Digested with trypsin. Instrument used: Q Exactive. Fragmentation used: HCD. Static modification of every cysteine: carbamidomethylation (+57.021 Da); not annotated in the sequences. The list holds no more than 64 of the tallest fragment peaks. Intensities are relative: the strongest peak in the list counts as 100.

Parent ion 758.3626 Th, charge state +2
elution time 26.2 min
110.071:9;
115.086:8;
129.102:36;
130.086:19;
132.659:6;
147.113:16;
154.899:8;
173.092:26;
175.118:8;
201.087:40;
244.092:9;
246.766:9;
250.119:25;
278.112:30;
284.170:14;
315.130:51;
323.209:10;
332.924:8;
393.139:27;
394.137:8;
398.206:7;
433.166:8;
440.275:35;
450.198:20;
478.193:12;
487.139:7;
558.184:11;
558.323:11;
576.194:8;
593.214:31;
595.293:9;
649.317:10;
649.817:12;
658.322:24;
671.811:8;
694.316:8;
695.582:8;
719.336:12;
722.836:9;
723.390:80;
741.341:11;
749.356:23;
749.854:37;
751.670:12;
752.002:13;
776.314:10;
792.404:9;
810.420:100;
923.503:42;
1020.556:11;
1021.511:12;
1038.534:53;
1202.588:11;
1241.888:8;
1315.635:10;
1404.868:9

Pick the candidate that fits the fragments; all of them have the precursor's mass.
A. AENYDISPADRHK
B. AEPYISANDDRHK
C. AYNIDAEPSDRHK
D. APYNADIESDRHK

Option A. The b and y ion matches total 14 for A, 7 for B, 4 for C and 4 for D.

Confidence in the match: high
Fragment ions: {"H immonium": 110.071, "y(1)-H2O": 129.102, "y(1)-NH3": 130.086, "y(1)": 147.113, "a(2)": 173.092, "b(2)": 201.087, "int EN": 244.092, "int NY-CO": 250.119, "int NY": 278.112, "y(2)": 284.170, "b(3)": 315.130, "int NYD": 393.139, "y(3)": 440.275, "a(4)": 450.198, "b(4)": 478.193, "b(5)-NH3": 576.194, "b(5)": 593.214, "y(11)-H2O++": 649.317, "y(11)-NH3++": 649.817, "y(11)++": 658.322, "y(12)++": 722.836, "y(6)": 723.390, "precursor-H2O++": 749.356, "precursor-NH3++": 749.854, "b(7)-NH3": 776.314, "y(7)-H2O": 792.404, "y(7)": 810.420, "y(8)": 923.503, "y(9)-NH3": 1021.511, "y(9)": 1038.534, "y(11)": 1315.635}